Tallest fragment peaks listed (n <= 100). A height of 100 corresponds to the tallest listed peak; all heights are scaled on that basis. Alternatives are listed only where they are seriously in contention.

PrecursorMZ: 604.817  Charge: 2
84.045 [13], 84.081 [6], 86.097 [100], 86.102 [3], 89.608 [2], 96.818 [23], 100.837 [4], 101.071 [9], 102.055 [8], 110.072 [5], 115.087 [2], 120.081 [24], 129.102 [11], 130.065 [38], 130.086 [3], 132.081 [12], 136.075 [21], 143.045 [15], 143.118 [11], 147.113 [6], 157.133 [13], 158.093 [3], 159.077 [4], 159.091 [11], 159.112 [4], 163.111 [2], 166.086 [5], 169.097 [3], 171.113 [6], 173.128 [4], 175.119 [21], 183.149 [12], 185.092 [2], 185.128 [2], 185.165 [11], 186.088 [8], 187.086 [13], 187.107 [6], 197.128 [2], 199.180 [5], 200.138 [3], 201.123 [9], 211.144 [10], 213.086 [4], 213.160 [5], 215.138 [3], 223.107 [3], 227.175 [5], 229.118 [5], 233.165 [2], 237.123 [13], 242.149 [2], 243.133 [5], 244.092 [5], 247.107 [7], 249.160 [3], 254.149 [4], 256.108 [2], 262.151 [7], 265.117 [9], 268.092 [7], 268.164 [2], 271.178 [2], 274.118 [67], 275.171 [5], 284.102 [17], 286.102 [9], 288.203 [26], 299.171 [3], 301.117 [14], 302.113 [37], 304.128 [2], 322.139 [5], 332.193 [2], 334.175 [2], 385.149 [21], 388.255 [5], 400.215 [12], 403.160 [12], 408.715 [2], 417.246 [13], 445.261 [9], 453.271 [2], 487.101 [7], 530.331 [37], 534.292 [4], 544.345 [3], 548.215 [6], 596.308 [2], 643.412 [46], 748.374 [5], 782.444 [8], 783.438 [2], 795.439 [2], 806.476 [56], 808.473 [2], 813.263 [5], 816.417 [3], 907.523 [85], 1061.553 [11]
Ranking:
#1 DWTYILELR, 99%
Modified residues: none | Monoisotopic mass: 1207.6237 Da | Matched intensity: 60% | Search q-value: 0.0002 | Neutral mass: 1207.619 Da
Fragment matches: y(1) = 175.119 | y(2) = 288.203 | y(3) = 417.246 | y(4) = 530.331 | y(5) = 643.412 | y(6) = 806.476 | y(7) = 907.523 | b(2) = 302.113 | b(3) = 403.160 | y(1)-NH3 = 158.093 | y(2)-NH3 = 271.178 | y(3)-NH3 = 400.215 | y(7)-H2O++ = 445.261 | b(2)-H2O = 284.102 | b(3)-H2O = 385.149 | b(4)-H2O = 548.215 | a(2) = 274.118 | precursor-NH3++ = 596.308 | int IL-CO = 199.180 | int LE-CO = 215.138 | int IL = 227.175 | int TY-CO = 237.123 | int LE = 243.133 | int TY-H2O = 247.107 | int TY = 265.117 | immonium E-H2O = 84.045 | immonium L/I = 86.097 | immonium E = 102.055 | immonium Y = 136.075 | immonium W = 159.091

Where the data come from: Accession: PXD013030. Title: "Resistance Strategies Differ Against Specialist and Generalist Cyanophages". Experimental condition: organism: Synechococcus; treatment: uninfected. Proteolysis was carried out with trypsin. Mass spectrometer Q Exactive, fragmentation HCD.